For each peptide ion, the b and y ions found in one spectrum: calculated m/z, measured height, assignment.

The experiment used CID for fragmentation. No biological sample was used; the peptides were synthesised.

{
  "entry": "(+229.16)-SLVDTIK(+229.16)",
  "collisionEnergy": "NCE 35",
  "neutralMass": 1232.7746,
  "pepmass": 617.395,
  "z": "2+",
  "mz_values": [317.202,376.276,402.755,430.286,489.360,529.355,590.407,644.382,705.434,745.429,804.503,858.513,917.587],
  "intensity_values": [14,26,6,21,10,23,94,100,34,15,23,12,14],
  "assignment": ["b1","y1","y5++","b2","y2","b3","y3","b4","y4","b5","y5","b6","y6"]
}

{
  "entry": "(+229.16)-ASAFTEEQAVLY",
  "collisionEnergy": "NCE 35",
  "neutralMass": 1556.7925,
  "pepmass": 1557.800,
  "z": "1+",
  "mz_values": [459.276,606.345,707.393,836.435,965.478,1093.536,1164.573,1263.642,1376.726],
  "intensity_values": [1,4,4,11,17,31,61,100,74],
  "assignment": ["b3","b4","b5","b6","b7","b8","b9","b10","b11"]
}

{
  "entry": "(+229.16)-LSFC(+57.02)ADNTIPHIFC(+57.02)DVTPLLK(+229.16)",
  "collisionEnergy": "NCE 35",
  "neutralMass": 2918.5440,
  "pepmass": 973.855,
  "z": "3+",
  "mz_values": [301.726,343.254,376.276,430.286,489.360,577.355,587.839,602.444,661.373,699.497,737.385,743.372,786.445,799.914,800.544,808.422,834.971,873.448,891.513,899.613,923.449,942.037,953.463,999.058,1010.977,1014.640,1037.492,1056.572,1060.511,1092.090,1111.035,1138.540,1159.561,1172.106,1174.670,1216.103,1245.640,1251.624,1272.645,1289.156,1321.739,1348.677,1434.823,1485.736,1571.882,1598.820,1668.934,1745.888],
  "intensity_values": [2,7,29,4,13,7,3,6,8,65,7,40,17,25,55,9,54,19,9,31,30,100,24,12,19,18,7,3,30,8,12,27,5,7,26,11,4,91,17,5,47,3,13,3,7,1,10,1],
  "assignment": ["y3++","b1","y1","b2","y2","b3","y8++","y3","y9++","y4","b4","b11++","y11++","b12++","y5","b5","y12++","b13++","y13++","y6","b6","y14++","b14++","y15++","b15++","y7","b7","y16++","b16++","y17++","b17++","b8","b18++","y18++","y8","b19++","y19++","b9","b20++","y20++","y9","b10","y10","b11","y11","b12","y12","b13"]
}

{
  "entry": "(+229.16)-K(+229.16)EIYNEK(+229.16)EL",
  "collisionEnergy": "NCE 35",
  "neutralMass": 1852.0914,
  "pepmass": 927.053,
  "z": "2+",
  "mz_values": [553.834,587.428,618.402,716.471,747.445,796.984,829.555,861.488,992.618,1024.551,1106.661,1137.635,1235.704,1266.678],
  "intensity_values": [1,21,32,31,9,41,18,100,13,26,15,24,33,25],
  "assignment": ["b5++","b1","y3","b2","y4","b7++","b3","y5","b4","y6","b5","y7","b6","y8"]
}

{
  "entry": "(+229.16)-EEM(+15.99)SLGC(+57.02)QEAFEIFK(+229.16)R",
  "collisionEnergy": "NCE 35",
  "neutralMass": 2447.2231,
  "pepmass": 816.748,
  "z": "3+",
  "mz_values": [340.226,359.213,396.768,461.290,488.255,532.377,534.824,570.342,635.291,679.445,698.893,722.323,778.908,792.529,835.407,863.961,892.428,907.477,921.572,980.995,1045.516,1052.459,1068.640,1137.563,1139.677,1180.518,1268.720,1309.560,1380.597,1396.779,1527.666,1656.708],
  "intensity_values": [5,26,55,6,36,6,11,100,23,20,5,17,20,17,23,36,12,44,24,48,27,18,26,55,27,6,6,20,9,3,3,12],
  "assignment": ["y3++","b1","y4++","y5++","b2","y2","y6++","y7++","b3","y3","y9++","b4","y10++","y4","b5","y12++","b6","y13++","y5","y14++","y15++","b7","y6","b15++","y7","b8","y8","b9","b10","y9","b11","b12"]
}